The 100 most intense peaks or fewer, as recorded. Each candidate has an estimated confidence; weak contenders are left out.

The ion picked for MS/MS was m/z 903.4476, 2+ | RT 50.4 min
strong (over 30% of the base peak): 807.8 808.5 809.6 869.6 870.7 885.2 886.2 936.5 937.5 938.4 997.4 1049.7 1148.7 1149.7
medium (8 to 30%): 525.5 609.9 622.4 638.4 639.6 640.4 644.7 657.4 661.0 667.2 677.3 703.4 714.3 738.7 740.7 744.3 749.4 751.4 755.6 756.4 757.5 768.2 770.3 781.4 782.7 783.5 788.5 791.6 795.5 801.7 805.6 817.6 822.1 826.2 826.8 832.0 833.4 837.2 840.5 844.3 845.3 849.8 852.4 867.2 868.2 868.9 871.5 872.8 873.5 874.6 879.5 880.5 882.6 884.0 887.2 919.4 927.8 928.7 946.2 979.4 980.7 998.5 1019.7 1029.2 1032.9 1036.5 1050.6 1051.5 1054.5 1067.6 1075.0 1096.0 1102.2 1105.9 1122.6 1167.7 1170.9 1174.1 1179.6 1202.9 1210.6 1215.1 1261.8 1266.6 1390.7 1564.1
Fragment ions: 525.5 (y10 2+) | 638.4 (y5) | 657.4 (b7) | 751.4 (y6) | 756.4 (b8) | 808.5 (y7) | 809.6 (y7 M+1) | 869.6 (b9) | 879.5 (y8) | 880.5 (y8 M+1) | 936.5 (y9) | 937.5 (y9 M+1) | 1049.7 (y10) | 1050.6 (y10 M+1) | 1148.7 (y11) | 1149.7 (y11 M+1) | 1167.7 (b13) | 1261.8 (y12)
First choice: TGDAAQIVIGAGINMAM(+15.99)R with an M+1 precursor
Confidence: 90%
Chemical formula: C74H129N23O25S2
Calculated mass: 1803.8971 Da
Intensity explained: 32%
Bond coverage: 8 of 17
Species: Escherichia coli
Precursor neutral mass: 1804.881 Da (M+1 peak)
Residues whose order the peaks leave open: T1-Q6, N14-R18

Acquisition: In terms of species, the sample is from Homo sapiens. Recorded for this sample: strain: HEK293T; material: cells, streptavidin pull-down of biotinylated proteins; treatment: biotin; dose: 50 µM biotin; time: 18 h biotin labelling; medium: DMEM with 10% fetal bovine serum. Protease: trypsin. Acquired on LTQ Orbitrap Velos with CID. Fragments were measured at unit resolution, so match them within 0.5 m/z.